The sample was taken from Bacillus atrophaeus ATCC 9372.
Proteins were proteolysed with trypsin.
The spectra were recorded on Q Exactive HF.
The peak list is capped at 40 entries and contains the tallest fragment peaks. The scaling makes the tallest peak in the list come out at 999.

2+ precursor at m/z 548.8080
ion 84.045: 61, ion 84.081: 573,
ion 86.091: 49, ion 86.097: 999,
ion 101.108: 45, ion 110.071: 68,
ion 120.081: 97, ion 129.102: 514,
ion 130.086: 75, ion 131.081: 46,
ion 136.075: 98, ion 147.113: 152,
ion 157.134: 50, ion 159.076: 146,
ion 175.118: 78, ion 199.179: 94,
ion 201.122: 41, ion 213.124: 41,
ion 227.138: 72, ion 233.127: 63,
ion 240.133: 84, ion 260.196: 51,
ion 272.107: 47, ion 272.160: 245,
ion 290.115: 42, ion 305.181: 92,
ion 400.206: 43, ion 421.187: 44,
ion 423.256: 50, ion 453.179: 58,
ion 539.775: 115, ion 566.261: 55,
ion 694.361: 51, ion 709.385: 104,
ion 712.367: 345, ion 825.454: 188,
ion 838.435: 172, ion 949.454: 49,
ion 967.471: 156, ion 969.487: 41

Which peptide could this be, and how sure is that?
TGLIGTMYIK (near certain, 99%)

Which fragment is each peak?
147.113 y1; 260.196 y2; 423.256 y3; 712.367 y6; 825.454 y7; 159.076 b2; 272.160 b3; 129.102 y1-H2O; 130.086 y1-NH3; 694.361 y6-H2O; 131.081 a2; 272.107 internal-GTM-H2O; 290.115 internal-GTM; 453.179 internal-GTMY; 84.081 Imm-K-NH3; 86.097 Imm-L/I; 101.108 Imm-K; 136.075 Imm-Y

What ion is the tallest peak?
m/z 86.097 is identified as Imm-L/I, representing the immonium ion of leucine or isoleucine.

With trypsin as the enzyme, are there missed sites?
The peptide contains none.